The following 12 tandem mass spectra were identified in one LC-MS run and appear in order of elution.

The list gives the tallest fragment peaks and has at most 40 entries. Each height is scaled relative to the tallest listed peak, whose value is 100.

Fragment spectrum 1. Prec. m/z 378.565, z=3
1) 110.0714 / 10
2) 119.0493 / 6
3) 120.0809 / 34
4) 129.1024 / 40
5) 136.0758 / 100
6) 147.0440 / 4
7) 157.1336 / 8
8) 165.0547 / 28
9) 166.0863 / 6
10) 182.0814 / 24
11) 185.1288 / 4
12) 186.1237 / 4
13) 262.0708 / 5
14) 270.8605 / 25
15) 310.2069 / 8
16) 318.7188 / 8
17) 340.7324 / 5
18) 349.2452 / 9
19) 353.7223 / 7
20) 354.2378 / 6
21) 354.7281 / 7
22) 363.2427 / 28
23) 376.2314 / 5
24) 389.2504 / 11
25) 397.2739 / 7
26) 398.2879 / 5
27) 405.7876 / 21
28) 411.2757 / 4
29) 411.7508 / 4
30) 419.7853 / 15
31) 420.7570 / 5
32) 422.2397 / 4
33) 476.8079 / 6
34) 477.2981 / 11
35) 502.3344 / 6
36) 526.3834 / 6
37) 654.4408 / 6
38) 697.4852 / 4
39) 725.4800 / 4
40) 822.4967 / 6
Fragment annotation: 182.08 y1 | 398.29 b3 | 526.38 b4 | 654.44 b5 | 725.48 b6 | 363.24 b6^2 | 419.79 b7^2 | 476.81 b8^2 | 318.72 b5-18^2 | 354.24 b6-18^2 | 354.73 b6-17^2 | 411.28 b7-17^2 | 697.49 a6 | 157.13 internal AI-28 | 185.13 internal AI | 136.08 imm(Y)
Top candidate: RKLKQAINY
Certainty: 99%
Other possibilities: none
Monoisotopic mass: 1132.6717 Da

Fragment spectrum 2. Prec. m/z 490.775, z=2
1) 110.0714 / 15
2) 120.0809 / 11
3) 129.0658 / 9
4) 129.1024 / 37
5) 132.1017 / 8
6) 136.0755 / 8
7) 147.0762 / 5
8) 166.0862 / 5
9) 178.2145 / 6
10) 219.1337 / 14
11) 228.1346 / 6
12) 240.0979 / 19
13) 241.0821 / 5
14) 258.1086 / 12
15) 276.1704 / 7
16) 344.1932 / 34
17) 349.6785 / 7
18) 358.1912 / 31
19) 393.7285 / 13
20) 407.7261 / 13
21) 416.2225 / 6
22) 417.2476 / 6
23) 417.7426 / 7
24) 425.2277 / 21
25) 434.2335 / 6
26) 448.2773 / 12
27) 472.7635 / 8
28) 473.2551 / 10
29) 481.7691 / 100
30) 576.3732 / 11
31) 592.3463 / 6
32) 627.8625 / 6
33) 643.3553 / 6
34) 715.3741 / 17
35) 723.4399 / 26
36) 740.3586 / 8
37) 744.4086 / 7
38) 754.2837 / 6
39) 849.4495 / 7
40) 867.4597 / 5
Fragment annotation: 132.10 y1 | 219.13 y2 | 448.28 y4 | 576.37 y5 | 723.44 y6 | 258.11 b2 | 849.45 b7 | 425.23 b7^2 | 417.25 y7-18^2 | 417.74 y7-17^2 | 240.10 b2-18 | 241.08 b2-17 | 643.36 b5-18 | 744.41 b6-18 | 416.22 b7-18^2 | 481.77 precursor-18^2 | 276.17 internal FK | 120.08 imm(F)
Top candidate: EQFKKTSL
Certainty: 99%
Other possibilities: none
Monoisotopic mass: 979.5338 Da

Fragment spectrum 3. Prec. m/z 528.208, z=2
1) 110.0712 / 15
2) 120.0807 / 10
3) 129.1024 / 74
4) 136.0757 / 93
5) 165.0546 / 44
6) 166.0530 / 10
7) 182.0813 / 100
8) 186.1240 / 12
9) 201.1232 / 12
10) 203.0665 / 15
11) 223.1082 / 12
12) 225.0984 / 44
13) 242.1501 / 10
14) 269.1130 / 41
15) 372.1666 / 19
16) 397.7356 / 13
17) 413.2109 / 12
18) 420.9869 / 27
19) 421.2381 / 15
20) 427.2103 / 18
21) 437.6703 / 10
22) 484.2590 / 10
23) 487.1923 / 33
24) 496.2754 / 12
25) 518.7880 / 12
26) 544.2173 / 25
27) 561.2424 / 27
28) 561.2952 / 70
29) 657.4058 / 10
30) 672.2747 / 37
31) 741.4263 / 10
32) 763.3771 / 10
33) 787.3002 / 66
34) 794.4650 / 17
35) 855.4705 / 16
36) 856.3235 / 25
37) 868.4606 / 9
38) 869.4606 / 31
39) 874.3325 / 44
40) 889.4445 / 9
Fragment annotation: 182.08 y1 | 269.11 y2 | 225.10 b2 | 372.17 b3 | 487.19 b4 | 544.22 b5 | 672.27 b6 | 787.30 b7 | 874.33 b8 | 437.67 b8^2 | 856.32 b8-18 | 203.07 internal DS | 110.07 imm(H) | 120.08 imm(F) | 136.08 imm(Y)
Top candidate: SHFDGQDSY
Certainty: 99%
Other possibilities: none
Monoisotopic mass: 1054.3992 Da

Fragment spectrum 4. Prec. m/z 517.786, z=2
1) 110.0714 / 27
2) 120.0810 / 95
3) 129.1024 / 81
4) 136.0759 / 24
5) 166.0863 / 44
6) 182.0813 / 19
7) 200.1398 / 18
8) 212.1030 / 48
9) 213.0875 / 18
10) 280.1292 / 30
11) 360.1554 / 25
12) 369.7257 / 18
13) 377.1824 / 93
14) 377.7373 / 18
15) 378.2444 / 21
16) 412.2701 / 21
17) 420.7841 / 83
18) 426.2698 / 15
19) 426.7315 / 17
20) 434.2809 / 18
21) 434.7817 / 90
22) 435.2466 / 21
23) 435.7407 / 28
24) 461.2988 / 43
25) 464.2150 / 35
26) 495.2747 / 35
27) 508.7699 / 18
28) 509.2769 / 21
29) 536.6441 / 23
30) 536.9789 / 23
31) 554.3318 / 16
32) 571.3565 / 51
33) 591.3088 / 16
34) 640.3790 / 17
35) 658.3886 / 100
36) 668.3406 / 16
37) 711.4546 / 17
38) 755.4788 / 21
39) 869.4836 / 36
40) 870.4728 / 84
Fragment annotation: 166.09 y1 | 280.13 y2 | 377.18 y3 | 464.22 y4 | 571.36 b5 | 658.39 b6 | 869.48 b8 | 435.25 b8^2 | 360.16 y3-17 | 554.33 b5-17 | 640.38 b6-18 | 426.73 b8-17^2 | 509.28 precursor-17^2 | 212.10 internal PN | 120.08 imm(F)
Top candidate: KKSNISPNF
Certainty: 99%
Other possibilities: none
Monoisotopic mass: 1033.5556 Da

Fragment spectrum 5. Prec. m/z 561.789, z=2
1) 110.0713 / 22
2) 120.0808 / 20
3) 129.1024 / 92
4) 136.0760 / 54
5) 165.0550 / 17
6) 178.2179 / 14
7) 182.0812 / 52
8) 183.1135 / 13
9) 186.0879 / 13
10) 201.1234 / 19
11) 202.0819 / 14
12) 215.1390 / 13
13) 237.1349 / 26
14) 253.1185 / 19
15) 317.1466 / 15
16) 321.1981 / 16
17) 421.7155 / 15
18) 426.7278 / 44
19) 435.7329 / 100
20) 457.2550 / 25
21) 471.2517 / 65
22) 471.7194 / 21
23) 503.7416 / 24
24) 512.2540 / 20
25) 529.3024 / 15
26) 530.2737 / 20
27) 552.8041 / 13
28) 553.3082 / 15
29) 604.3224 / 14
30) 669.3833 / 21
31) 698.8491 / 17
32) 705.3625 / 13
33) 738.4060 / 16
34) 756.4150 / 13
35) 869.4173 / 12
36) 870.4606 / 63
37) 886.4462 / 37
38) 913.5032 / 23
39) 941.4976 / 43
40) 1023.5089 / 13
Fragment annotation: 182.08 y1 | 253.12 y2 | 886.45 y7 | 1023.51 y8 | 512.25 y8^2 | 237.13 b2 | 669.38 b5 | 756.42 b6 | 870.46 b7 | 435.73 b7^2 | 941.50 b8 | 471.25 b8^2 | 869.42 y7-17 | 503.74 y8-17^2 | 738.41 b6-18 | 426.73 b7-18^2 | 913.50 a8 | 183.11 internal LS-18 | 186.09 internal NA | 201.12 internal LS | 202.08 internal SN | 110.07 imm(H) | 136.08 imm(Y)
Top candidate: VHRYLSNAY
Certainty: 99%
Other possibilities: none
Monoisotopic mass: 1121.5618 Da

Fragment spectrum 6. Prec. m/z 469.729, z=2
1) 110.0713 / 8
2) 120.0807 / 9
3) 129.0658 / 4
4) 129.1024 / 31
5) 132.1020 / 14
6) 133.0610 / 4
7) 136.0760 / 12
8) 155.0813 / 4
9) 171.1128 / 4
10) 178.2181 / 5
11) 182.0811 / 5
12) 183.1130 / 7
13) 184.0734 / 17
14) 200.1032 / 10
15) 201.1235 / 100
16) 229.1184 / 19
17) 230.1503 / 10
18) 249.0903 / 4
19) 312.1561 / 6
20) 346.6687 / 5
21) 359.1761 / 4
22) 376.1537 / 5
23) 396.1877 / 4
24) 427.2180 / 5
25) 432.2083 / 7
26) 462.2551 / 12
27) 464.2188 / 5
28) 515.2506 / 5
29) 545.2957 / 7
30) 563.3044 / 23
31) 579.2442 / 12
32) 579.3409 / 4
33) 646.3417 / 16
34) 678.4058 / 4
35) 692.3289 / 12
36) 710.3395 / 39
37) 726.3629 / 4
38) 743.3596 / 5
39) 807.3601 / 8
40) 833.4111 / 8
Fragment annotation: 132.10 y1 | 462.26 y4 | 563.30 y5 | 710.34 y6 | 229.12 b2 | 376.15 b3 | 692.33 b6 | 346.67 b6^2 | 807.36 b7 | 545.30 y5-18 | 646.34 y6-64 | 312.16 b3-64 | 743.36 b7-64 | 201.12 a2 | 230.15 internal TK | 249.09 internal M(+15.99)T | 432.21 internal TKSD | 464.22 internal M(+15.99)TKS
Top candidate: DLM(+15.99)TKSDI
Certainty: 99%
Other possibilities: none
Monoisotopic mass: 937.4426 Da

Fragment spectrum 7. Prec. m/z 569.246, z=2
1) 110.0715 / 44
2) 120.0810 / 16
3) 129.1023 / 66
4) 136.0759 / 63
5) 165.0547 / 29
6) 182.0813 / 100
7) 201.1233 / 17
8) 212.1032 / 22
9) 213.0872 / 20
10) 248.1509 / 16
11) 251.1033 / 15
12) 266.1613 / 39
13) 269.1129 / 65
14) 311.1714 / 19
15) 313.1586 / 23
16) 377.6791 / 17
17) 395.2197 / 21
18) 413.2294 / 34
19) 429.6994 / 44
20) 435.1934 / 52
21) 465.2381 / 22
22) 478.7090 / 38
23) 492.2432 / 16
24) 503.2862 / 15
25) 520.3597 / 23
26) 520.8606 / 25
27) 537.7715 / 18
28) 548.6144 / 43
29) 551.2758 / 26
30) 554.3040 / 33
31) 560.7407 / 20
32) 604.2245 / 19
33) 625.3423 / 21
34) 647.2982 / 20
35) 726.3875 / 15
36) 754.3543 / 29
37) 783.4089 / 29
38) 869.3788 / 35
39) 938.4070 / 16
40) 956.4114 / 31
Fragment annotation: 182.08 y1 | 269.11 y2 | 266.16 b2 | 413.23 b3 | 313.16 b5^2 | 754.35 b6 | 377.68 b6^2 | 869.38 b7 | 435.19 b7^2 | 956.41 b8 | 478.71 b8^2 | 251.10 y2-18 | 248.15 b2-18 | 395.22 b3-18 | 938.41 b8-18 | 213.09 internal PD | 110.07 imm(H) | 120.08 imm(F) | 136.08 imm(Y)
Top candidate: HKFPDEDSY
Certainty: 99%
Other possibilities: none
Monoisotopic mass: 1136.4775 Da

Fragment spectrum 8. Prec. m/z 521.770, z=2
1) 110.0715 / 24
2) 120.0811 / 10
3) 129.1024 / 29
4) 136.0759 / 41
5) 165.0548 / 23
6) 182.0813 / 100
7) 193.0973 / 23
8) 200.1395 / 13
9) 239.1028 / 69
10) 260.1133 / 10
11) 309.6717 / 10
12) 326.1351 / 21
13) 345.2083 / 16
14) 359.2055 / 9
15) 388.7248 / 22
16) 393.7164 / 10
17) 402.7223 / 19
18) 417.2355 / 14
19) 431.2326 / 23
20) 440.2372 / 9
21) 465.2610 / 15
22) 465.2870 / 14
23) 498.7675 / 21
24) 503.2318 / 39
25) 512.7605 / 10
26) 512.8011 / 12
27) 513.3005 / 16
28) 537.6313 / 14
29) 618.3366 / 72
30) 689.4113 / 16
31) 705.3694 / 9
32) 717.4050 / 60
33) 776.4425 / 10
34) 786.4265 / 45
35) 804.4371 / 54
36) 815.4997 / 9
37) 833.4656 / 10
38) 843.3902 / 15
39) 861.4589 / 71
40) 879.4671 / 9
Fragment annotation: 182.08 y1 | 239.10 y2 | 326.14 y3 | 200.14 b2 | 618.34 b5 | 309.67 b5^2 | 717.41 b6 | 359.21 b6^2 | 804.44 b7 | 402.72 b7^2 | 861.46 b8 | 431.23 b8^2 | 786.43 b7-18 | 393.72 b7-18^2 | 689.41 a6 | 776.44 a7 | 833.47 a8 | 512.76 precursor-18^2 | 120.08 imm(F) | 136.08 imm(Y)
Top candidate: AKRFDVSGY
Certainty: 99%
Other possibilities: none
Monoisotopic mass: 1041.5243 Da

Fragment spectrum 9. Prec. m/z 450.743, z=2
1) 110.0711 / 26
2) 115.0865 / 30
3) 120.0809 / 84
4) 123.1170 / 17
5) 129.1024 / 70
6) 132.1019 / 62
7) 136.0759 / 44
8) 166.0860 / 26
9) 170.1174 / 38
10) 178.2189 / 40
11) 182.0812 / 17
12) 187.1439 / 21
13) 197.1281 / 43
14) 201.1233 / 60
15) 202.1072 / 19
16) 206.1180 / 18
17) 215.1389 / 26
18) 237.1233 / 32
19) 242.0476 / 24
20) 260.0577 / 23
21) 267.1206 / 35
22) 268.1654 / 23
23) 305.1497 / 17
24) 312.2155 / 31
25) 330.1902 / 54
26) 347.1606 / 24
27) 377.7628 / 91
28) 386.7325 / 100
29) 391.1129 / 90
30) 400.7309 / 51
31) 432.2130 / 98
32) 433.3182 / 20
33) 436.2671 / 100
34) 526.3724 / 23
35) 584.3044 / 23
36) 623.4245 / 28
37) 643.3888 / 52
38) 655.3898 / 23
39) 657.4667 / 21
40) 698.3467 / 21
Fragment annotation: 132.10 y1 | 584.30 b6 | 698.35 b7 | 115.09 a2
Top candidate: AALEAQNAL
Certainty: 90%
Other possibilities: none
Monoisotopic mass: 899.4712 Da

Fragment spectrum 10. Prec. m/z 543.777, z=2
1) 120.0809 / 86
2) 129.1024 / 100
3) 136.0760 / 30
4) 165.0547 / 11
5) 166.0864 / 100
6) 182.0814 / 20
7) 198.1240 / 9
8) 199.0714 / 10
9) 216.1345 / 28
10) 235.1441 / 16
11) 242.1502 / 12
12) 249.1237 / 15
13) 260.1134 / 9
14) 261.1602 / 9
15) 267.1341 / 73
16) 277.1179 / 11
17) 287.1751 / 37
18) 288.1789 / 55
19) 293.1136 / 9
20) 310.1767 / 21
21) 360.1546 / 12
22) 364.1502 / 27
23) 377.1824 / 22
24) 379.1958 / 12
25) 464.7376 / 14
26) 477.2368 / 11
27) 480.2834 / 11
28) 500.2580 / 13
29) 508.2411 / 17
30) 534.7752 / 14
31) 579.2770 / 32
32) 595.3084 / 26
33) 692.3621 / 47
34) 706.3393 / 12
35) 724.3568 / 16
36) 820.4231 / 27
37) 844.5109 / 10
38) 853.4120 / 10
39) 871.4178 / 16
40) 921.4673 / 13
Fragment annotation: 166.09 y1 | 267.13 y2 | 871.42 y7 | 500.26 y8^2 | 216.13 b2 | 379.20 b3 | 508.24 b4 | 579.28 b5 | 692.36 b6 | 820.42 b7 | 921.47 b8 | 249.12 y2-18 | 377.18 y3-18 | 853.41 y7-18 | 198.12 b2-18 | 534.78 precursor-18^2 | 242.15 internal LQ | 293.11 internal YE | 364.15 internal YEA | 477.24 internal YEAL | 120.08 imm(F) | 136.08 imm(Y)
Top candidate: SKYEALQTF
Certainty: 99%
Other possibilities: none
Monoisotopic mass: 1085.5393 Da

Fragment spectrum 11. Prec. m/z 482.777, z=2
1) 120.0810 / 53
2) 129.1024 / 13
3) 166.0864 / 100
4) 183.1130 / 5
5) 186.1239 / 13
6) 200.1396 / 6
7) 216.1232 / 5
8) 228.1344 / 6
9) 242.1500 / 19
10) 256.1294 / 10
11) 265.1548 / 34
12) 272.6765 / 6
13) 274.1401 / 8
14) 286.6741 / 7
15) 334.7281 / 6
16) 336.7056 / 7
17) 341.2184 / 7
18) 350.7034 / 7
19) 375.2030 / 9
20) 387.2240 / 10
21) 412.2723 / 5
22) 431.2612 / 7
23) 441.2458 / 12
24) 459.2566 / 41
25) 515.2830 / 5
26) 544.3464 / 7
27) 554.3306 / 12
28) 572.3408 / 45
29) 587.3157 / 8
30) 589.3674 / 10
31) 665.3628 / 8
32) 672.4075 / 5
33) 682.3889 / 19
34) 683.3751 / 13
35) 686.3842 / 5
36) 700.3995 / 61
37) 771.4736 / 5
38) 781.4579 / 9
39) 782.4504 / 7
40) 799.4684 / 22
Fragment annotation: 166.09 y1 | 265.15 y2 | 186.12 b2 | 459.26 b5 | 572.34 b6 | 286.67 b6^2 | 700.40 b7 | 350.70 b7^2 | 799.47 b8 | 375.20 y3-18 | 256.13 b3-17 | 441.25 b5-18 | 554.33 b6-18 | 682.39 b7-18 | 683.38 b7-17 | 781.46 b8-18 | 431.26 a5 | 544.35 a6 | 672.41 a7 | 771.47 a8 | 200.14 internal QV-28 | 228.13 internal QV | 242.15 internal IQ | 274.14 internal SSV | 341.22 internal VIQ | 387.22 internal SSVI | 120.08 imm(F)
Top candidate: GKSSVIQVF
Certainty: 99%
Other possibilities: none
Monoisotopic mass: 963.5389 Da

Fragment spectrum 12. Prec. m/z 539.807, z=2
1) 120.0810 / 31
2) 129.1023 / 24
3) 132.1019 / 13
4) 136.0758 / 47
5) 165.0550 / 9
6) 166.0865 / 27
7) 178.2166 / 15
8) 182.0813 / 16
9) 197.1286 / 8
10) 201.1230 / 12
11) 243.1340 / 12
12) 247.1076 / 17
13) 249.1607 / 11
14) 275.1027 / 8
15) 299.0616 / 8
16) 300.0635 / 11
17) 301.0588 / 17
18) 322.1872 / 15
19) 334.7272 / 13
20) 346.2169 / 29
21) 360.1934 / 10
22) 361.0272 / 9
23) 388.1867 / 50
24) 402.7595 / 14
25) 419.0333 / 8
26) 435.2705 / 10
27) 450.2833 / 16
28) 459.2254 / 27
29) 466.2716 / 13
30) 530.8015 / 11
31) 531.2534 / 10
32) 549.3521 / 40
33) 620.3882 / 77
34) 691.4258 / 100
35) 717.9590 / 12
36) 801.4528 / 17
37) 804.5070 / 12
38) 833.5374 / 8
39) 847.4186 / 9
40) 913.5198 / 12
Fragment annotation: 166.09 y1 | 450.28 y3 | 549.35 y4 | 620.39 y5 | 691.43 y6 | 346.22 y6^2 | 804.51 y7 | 402.76 y7^2 | 275.10 b2 | 388.19 b3 | 459.23 b4 | 913.52 b8 | 247.11 a2 | 360.19 a3 | 530.80 precursor-18^2 | 120.08 imm(F) | 136.08 imm(Y)
Top candidate: (-17.03)-QYLAAVRKF
Certainty: 99%
Other possibilities: none
Monoisotopic mass: 1077.5971 Da

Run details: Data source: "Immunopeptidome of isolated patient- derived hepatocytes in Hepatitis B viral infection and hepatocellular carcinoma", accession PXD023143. Taxonomy: Homo sapiens. The sample: extract: HLA-I bound peptides (immunoprecipitation). Enzyme field: none; sample not digested. Fragmentation: HCD; instrument: Orbitrap Fusion Lumos.